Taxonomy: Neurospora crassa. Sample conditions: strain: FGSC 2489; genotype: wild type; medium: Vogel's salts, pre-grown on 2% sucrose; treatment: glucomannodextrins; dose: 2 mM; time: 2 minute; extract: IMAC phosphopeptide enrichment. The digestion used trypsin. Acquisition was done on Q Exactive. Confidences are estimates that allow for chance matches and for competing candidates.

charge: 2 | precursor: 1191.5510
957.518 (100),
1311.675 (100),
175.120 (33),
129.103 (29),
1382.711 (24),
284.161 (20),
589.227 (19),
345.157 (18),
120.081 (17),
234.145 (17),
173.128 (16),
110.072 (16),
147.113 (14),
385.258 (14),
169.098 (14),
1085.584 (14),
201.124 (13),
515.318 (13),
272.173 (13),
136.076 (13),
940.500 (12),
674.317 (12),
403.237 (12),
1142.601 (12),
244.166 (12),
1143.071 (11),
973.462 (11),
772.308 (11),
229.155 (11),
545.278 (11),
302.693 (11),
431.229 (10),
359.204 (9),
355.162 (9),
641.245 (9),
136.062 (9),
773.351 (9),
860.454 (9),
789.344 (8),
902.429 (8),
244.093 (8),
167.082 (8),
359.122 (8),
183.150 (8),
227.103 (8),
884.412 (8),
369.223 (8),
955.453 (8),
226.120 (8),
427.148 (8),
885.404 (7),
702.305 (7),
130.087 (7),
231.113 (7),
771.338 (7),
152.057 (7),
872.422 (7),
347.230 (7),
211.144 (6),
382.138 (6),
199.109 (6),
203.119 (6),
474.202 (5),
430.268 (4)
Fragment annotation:
120.081: imm(F)
169.098: internal-AP
173.128: a2
175.120: y1
183.150: internal-PI-CO
199.109: internal-PE-CO
201.124: b2
211.144: internal-PI
226.120: internal-QP
227.103: internal-PE
244.093: internal-NE
284.161: b3-H3PO4
355.162: internal-PEQ
359.122: internal-NED
382.138: b3
385.258: y3
431.229: b4-H3PO4
545.278: b5-H3PO4
674.317: b6-H3PO4
789.344: b7-H3PO4
902.429: b8-H3PO4
940.500: y9-NH3
957.518: y9
973.462: b9-H3PO4
1085.584: y10
1311.675: y12
1382.711: y13
ID: TVT[Phospho]FNEDLAPEQPPSGSFPIR (prob. 90%); T[Phospho]VTFNEDLAPEQPPSGSFPIR (prob. 5%)
Same sequence; the site is what is uncertain.
PTMs: phosphorylation on T3 | Elemental formula: C103H157N26O37P | Calculated mass: 2381.0941 Da | From protein: Transcription factor Rba50 (NCU06859, Q7S0F6) | Protein's organism: Neurospora crassa | Order not shown by the fragments: T1-V2, F4-L8, P10-E11, P13-F18, P19-I20